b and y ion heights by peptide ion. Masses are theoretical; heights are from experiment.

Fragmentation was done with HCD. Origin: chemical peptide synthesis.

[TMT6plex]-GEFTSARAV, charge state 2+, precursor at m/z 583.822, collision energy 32
> 118.086 / 8 y1
> 189.123 / 20 y2
> 287.192 / 8 b1
> 345.224 / 3 y3
> 376.208 / 1 y7^2
> 416.234 / 26 b2
> 489.764 / 100 b7^2
> 503.294 / 7 y5
> 525.282 / 22 b8^2
> 563.303 / 18 b3
> 604.341 / 8 y6
> 664.350 / 23 b4
> 751.410 / 34 y7
> 822.419 / 15 b6
> 880.452 / 5 y8

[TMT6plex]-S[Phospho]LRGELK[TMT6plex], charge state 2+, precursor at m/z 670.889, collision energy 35
> 376.276 / 96 y1
> 397.169 / 28 b1
> 416.266 / 18 y5^2
> 472.808 / 100 y6^2
> 489.360 / 77 y2
> 618.402 / 17 y3
> 675.424 / 93 y4
> 831.525 / 6 y5
> 944.609 / 11 y6

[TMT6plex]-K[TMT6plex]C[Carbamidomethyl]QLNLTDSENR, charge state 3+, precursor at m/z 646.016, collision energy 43
> 175.119 / 60 y1
> 289.162 / 68 y2
> 294.218 / 10 b1^2
> 374.233 / 19 b2^2
> 418.204 / 4 y3
> 438.262 / 58 b3^2
> 494.804 / 28 b4^2
> 505.237 / 100 y4
> 551.826 / 75 b5^2
> 587.428 / 6 b1
> 608.368 / 15 b6^2
> 620.263 / 9 y5
> 658.892 / 5 b7^2
> 716.405 / 18 b8^2
> 721.311 / 11 y6
> 747.459 / 2 b2
> 759.921 / 4 b9^2
> 834.395 / 7 y7
> 875.517 / 4 b3
> 881.464 / 3 b11^2
> 948.438 / 9 y8
> 988.601 / 1 b4
> 1061.522 / 4 y9
> 1102.644 / 2 b5
> 1189.581 / 2 y10
> 1349.611 / 3 y11

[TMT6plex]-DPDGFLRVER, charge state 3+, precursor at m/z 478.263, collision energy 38
> 175.119 / 28 y1
> 280.169 / 1 y4^2
> 304.162 / 4 y2
> 336.711 / 2 y5^2
> 345.197 / 51 b1
> 403.230 / 10 y3
> 410.245 / 1 y6^2
> 438.756 / 100 y7^2
> 442.250 / 6 b2
> 496.270 / 1 y8^2
> 515.780 / 5 b7^2
> 544.796 / 61 y9^2
> 557.277 / 28 b3
> 614.298 / 16 b4
> 629.835 / 4 b9^2
> 761.367 / 6 b5

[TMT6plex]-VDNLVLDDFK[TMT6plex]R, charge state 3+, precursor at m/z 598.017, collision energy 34
> 175.119 / 29 y1
> 266.692 / 3 y2^2
> 329.239 / 13 b1
> 340.226 / 100 y3^2
> 397.740 / 95 y4^2
> 444.266 / 36 b2
> 455.253 / 5 y5^2
> 511.795 / 6 y6^2
> 532.377 / 1 y2
> 558.308 / 51 b3
> 561.329 / 5 y7^2
> 617.871 / 7 y8^2
> 671.393 / 60 b4
> 674.893 / 28 y9^2
> 679.445 / 9 y3
> 732.406 / 21 y10^2
> 770.461 / 33 b5
> 794.472 / 9 y4
> 809.466 / 22 b10^2
> 883.545 / 9 b6
> 909.499 / 9 y5
> 998.572 / 34 b7
> 1022.583 / 18 y6
> 1113.599 / 26 b8
> 1121.652 / 10 y7
> 1234.736 / 2 y8
> 1260.667 / 2 b9
> 1348.779 / 1 y9
> 1463.806 / 5 y10

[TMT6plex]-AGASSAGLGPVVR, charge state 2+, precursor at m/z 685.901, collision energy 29
> 175.119 / 83 y1
> 274.187 / 7 y2
> 301.207 / 58 b1
> 358.229 / 23 b2
> 429.266 / 39 b3
> 470.309 / 11 y4
> 516.298 / 21 b4
> 527.330 / 22 y5
> 603.330 / 18 b5
> 640.414 / 5 y6
> 674.367 / 23 b6
> 697.436 / 22 y7
> 731.389 / 51 b7
> 768.473 / 20 y8
> 844.473 / 78 b8
> 855.505 / 24 y9
> 901.494 / 97 b9
> 942.537 / 55 y10
> 998.547 / 3 b10
> 1013.574 / 17 y11
> 1070.595 / 100 y12
> 1097.615 / 43 b11
> 1196.684 / 48 b12

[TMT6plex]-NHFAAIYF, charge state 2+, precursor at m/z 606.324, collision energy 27
> 166.086 / 2 y1
> 329.150 / 20 y2
> 350.192 / 18 b4^2
> 385.711 / 100 b5^2
> 442.253 / 34 b6^2
> 481.272 / 3 b2
> 523.785 / 6 b7^2
> 628.340 / 3 b3
> 699.378 / 4 b4
> 770.415 / 14 b5
> 883.499 / 14 b6